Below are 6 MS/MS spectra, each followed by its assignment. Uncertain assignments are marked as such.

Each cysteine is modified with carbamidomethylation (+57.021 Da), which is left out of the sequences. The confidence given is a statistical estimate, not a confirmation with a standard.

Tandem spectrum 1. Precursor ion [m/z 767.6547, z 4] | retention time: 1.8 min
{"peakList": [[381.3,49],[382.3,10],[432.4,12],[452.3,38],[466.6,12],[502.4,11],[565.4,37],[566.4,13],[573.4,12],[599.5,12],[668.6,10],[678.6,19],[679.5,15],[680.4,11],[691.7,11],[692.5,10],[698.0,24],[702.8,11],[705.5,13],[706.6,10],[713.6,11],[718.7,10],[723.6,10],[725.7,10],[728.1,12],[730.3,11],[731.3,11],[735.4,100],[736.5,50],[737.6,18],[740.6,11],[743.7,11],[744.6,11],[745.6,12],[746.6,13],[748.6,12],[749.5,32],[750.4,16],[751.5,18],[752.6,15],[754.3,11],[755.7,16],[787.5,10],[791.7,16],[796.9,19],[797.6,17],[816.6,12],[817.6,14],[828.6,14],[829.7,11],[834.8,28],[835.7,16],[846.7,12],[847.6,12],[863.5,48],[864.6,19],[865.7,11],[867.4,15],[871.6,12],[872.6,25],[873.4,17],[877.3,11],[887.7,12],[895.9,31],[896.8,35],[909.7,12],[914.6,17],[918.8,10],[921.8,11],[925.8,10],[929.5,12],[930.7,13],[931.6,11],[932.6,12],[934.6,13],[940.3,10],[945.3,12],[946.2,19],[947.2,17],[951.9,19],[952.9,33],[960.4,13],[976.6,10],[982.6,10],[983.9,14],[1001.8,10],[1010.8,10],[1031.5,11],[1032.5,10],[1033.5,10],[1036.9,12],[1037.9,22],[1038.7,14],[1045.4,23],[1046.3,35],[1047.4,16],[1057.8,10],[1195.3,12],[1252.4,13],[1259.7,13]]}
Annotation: y3 = 381.3 | y4 = 452.3 | y5 = 565.4 | y7 = 735.4 | y8 = 863.5 | y9 = 976.6 | y18(2+) = 945.3 | b14(2+) = 787.5 | b16(2+) = 896.8 | b17(2+) = 946.2 | b18(2+) = 1010.8 | b19(2+) = 1046.3 | b22(2+) = 1195.3 | y3 iso1 = 382.3 | y5 iso1 = 566.4 | y7 iso1 = 736.5 | y8 iso1 = 864.6
Suggested sequence: MLLLDNLSDYIKPGMSVEAIQGIIASM[+15.9949]K picked at isotope +1
Confidence in the match: 80%
Lower-ranked matches: MLLLDN[+0.9840]LSDYIKPGMSVEAIQGIIASM[+15.9949]K, 5%
A deamidated peptide is hard to tell from a heavier isotope of the unmodified one.

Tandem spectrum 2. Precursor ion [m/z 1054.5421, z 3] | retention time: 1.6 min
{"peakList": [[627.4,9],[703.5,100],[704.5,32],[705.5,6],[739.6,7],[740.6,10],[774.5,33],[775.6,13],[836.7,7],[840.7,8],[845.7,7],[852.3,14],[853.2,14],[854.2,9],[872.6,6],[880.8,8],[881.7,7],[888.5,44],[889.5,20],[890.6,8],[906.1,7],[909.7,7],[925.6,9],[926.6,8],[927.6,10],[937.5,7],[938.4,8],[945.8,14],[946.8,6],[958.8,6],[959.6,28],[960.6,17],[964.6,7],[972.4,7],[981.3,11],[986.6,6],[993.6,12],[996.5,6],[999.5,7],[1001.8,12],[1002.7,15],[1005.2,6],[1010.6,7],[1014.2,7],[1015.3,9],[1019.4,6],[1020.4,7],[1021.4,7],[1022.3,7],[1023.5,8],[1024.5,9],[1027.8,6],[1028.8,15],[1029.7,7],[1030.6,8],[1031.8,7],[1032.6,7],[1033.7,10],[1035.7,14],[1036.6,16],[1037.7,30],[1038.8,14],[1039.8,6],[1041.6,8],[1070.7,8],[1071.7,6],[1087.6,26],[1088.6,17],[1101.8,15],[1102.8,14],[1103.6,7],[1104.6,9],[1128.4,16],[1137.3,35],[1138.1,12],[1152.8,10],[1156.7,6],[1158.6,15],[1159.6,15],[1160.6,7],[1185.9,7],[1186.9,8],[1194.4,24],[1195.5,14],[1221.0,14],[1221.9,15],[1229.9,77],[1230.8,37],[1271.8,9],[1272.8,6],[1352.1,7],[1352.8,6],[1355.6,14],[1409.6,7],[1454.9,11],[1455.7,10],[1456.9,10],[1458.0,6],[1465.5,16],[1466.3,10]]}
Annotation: y6 = 703.5 | y7 = 774.5 | y8 = 888.5 | y9 = 959.6 | y10 = 1087.6 | y11 = 1158.6 | y12 = 1271.8 | b10 = 1033.7 | b17(2+) = 945.8 | b19(2+) = 1037.7 | b20(2+) = 1101.8 | b21(2+) = 1137.3 | b22(2+) = 1194.4 | b23(2+) = 1229.9 | b27(2+) = 1465.5 | y6 iso1 = 704.5 | y7 iso1 = 775.6 | y8 iso1 = 889.5 | y9 iso1 = 960.6 | y10 iso1 = 1088.6 | y12 iso1 = 1272.8
Suggested sequence: ALLTNVHGLNLDNWQAELAQANAPFNLGR picked at isotope +1
Confidence in the match: 80%

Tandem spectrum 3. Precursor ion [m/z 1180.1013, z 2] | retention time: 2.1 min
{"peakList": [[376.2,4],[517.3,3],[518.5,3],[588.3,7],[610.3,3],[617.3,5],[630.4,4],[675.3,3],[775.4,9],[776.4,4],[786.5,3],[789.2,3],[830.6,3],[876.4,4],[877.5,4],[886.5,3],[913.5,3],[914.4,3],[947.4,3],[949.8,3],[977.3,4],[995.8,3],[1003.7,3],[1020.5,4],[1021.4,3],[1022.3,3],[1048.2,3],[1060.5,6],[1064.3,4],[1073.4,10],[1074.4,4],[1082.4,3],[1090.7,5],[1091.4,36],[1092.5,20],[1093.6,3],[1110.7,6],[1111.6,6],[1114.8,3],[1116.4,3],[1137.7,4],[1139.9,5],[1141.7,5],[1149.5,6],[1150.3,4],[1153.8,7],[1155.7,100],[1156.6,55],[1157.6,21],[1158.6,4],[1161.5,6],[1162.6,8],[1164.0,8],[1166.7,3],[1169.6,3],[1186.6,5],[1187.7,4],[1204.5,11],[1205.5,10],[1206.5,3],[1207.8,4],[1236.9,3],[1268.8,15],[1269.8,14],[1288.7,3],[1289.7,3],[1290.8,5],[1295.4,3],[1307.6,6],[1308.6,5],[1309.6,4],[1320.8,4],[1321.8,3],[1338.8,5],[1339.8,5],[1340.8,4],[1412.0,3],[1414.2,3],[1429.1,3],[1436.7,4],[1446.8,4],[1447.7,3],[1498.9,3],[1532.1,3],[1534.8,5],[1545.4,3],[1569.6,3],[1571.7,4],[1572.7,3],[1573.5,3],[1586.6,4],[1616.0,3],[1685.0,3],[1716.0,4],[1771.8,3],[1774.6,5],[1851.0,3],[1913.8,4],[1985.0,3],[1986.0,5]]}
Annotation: y5 = 517.3 | y6 = 630.4 | y8 = 830.6 | y11 = 1155.7 | y12 = 1268.8 | y13 = 1339.8 | y16 = 1685.0 | y17 = 1771.8 | b3 = 376.2 | b5 = 588.3 | b6 = 675.3 | b9 = 1020.5 | b10 = 1091.4 | b11 = 1204.5 | b19 = 1985.0 | y11-H2O = 1137.7 | y14-H2O = 1436.7 | b10-H2O = 1073.4 | b11-H2O = 1186.6 | b9 iso1 = 1021.4 | b10-H2O iso1 = 1074.4 | b10 iso1 = 1092.5 | y11 iso1 = 1156.6 | b11-H2O iso1 = 1187.7 | b11 iso1 = 1205.5 | y12 iso1 = 1269.8 | y13 iso1 = 1340.8
Suggested sequence: [+42.0106]-AFDVLSDDDALPLDSLLAAISR
Confidence in the match: 85%
Modifications: acetylation on the N-terminus | Cleavages seen: 10 of 21

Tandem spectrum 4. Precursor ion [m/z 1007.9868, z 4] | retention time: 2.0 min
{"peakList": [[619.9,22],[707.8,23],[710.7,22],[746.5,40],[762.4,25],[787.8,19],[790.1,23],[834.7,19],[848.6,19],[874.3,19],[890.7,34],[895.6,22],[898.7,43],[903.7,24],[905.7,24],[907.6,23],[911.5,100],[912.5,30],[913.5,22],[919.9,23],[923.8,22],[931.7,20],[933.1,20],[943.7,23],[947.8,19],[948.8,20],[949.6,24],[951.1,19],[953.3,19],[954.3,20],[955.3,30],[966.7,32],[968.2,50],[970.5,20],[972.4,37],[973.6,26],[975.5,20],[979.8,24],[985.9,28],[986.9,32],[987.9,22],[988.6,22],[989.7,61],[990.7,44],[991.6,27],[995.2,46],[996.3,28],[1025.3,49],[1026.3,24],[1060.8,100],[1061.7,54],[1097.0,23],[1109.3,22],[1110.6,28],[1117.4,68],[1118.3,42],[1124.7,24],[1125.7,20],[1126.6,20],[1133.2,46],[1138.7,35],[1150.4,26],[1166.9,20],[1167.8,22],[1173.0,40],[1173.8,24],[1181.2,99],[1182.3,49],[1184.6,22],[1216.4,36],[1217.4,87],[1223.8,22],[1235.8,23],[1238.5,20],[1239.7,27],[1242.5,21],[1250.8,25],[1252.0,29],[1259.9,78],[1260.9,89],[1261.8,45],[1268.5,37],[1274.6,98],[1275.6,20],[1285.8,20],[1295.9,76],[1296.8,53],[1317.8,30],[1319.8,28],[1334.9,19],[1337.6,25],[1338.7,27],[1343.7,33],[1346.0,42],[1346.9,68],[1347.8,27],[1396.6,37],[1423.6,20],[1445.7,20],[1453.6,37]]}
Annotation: y9 = 972.4 | y18(2+) = 1025.3 | y20(2+) = 1117.4 | y22(2+) = 1217.4 | y23(2+) = 1260.9 | y25(2+) = 1346.9 | y27(2+) = 1453.6 | y35(3+) = 1274.6 | b8 = 911.5 | b11 = 1238.5 | b11(2+) = 619.9 | b8 iso1 = 912.5
Suggested sequence: AHPYDDLVVLDVTASAQLADQ[+0.9840]YLDFASHGFHVISANK
Confidence in the match: 40%
Lower-ranked matches: AHPYDDLVVLDVTASAQLADQYLDFASHGFHVISAN[+0.9840]K, 40%
Too few site-determining ions to place the modification firmly.

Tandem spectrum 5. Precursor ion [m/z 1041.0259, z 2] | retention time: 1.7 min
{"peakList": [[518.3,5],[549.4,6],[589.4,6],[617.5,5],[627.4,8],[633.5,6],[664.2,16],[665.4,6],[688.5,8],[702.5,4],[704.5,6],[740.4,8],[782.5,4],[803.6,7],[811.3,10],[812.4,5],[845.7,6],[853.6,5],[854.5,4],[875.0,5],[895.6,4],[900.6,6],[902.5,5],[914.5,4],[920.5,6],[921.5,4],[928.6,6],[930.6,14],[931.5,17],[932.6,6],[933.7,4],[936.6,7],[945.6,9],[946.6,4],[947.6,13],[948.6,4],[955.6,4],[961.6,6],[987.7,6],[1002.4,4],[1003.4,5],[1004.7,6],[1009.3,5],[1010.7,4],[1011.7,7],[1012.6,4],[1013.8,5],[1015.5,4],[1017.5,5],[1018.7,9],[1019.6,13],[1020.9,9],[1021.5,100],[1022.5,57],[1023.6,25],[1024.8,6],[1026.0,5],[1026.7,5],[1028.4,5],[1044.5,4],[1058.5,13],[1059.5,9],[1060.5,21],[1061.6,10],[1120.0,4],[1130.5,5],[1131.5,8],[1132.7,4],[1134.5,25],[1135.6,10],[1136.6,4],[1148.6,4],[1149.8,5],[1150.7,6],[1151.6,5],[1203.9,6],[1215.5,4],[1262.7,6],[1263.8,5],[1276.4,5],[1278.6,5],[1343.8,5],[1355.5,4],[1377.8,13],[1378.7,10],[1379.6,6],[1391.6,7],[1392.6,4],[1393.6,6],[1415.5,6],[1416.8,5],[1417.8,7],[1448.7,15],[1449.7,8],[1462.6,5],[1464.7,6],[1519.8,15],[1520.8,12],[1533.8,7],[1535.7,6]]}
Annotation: none made
Suggested sequence: no reliable match

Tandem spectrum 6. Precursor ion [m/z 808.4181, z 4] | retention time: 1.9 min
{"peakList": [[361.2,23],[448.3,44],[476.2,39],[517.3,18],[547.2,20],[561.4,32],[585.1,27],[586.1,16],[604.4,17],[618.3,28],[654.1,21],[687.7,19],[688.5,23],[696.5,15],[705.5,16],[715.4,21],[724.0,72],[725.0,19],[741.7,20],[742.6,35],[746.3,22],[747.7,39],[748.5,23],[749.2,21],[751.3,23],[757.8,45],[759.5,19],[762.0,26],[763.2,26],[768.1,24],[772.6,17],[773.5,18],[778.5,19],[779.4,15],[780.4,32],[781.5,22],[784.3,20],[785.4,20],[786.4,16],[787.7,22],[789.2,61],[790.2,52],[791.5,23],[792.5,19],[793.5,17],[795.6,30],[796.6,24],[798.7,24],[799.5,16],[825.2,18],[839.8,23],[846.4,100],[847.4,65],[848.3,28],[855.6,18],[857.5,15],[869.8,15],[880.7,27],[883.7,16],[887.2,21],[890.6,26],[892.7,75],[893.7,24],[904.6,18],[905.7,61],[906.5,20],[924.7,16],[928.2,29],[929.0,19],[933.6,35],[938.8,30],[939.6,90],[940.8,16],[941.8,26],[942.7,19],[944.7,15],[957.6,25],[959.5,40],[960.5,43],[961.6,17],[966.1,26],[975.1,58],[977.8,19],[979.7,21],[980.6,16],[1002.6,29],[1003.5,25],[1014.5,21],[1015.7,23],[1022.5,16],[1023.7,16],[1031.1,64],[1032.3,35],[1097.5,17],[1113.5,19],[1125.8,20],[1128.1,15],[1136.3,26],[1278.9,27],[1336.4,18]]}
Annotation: y3 = 448.3 | y4 = 561.4 | y7 = 846.4 | y8 = 959.5 | y16(2+) = 892.7 | y17(2+) = 928.2 | b9 = 1002.6 | b12(2+) = 688.5 | b13(2+) = 724.0 | b14(2+) = 772.6 | b18(2+) = 957.6 | b19(2+) = 1031.1 | b21(2+) = 1136.3 | b24(2+) = 1278.9 | y7 iso1 = 847.4
Suggested sequence: DKPTNVLSFPFEAPAGIEM[+15.9949]PLLGDLIICR picked at isotope +1
Confidence in the match: 70%
Lower-ranked matches: DKPTNVLSFPFEAP[+15.9949]AGIEMPLLGDLIICR picked at isotope +1, 25%
Too few site-determining ions to place the modification firmly.

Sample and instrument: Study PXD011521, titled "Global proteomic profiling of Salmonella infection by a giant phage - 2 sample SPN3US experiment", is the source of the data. Cells pelleted and boiled in SDS buffer; SDS-PAGE with six gel slices per lane; TCEP reduction, iodoacetamide alkylation, trypsin digestion; label-free HPLC-ESI-MS/MS on an LTQ Orbitrap Velos Pro. The protease here was trypsin. For these measurements the instrument was LTQ Orbitrap Velos. The fragment scans are low resolution (about ±0.5 m/z).